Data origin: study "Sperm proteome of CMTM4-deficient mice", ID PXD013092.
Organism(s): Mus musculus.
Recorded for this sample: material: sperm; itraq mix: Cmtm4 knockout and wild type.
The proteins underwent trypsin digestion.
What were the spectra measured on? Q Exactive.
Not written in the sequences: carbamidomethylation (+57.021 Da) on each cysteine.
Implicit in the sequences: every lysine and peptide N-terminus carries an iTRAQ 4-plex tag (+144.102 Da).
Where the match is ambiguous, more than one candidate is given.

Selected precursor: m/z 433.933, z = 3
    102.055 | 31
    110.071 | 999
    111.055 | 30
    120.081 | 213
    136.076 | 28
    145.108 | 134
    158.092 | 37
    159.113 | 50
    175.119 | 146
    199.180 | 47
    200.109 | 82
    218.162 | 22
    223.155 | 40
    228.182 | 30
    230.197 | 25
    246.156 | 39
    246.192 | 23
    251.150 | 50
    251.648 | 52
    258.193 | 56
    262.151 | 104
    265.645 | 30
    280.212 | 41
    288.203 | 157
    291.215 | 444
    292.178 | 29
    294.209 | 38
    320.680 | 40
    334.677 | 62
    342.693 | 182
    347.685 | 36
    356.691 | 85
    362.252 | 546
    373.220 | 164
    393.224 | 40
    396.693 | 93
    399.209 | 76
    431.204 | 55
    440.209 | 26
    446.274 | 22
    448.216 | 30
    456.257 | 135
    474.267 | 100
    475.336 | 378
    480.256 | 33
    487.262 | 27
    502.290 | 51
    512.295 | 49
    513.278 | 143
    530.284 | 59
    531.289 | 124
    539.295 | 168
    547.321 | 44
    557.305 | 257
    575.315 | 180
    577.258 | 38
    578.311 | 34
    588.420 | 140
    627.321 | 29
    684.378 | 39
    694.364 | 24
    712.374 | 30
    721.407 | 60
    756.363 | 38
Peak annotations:
291.215	y1
362.252	y2
475.336	y3
588.420	y4
258.193	b1
373.220	b2
474.267	b3
575.315	b4
712.374	b5
356.691	b5++
456.257	b3-H2O
557.305	b4-H2O
694.364	b5-H2O
347.685	b5-H2O++
230.197	a1
446.274	a3
547.321	a4
684.378	a5
223.155	int(HL-CO)
251.150	int(HL)
110.071	H immonium
145.108	whole tag
Call: LDTTHLLAK
Est. probability: 0.99
Molecular formula: C53[13C]6H102N14[15N]2O16
Theoretical neutral mass: 1298.7802 Da
Intensity explained: 59%
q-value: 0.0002
Neutral mass: 1298.777 Da
Residues whose order the peaks leave open: none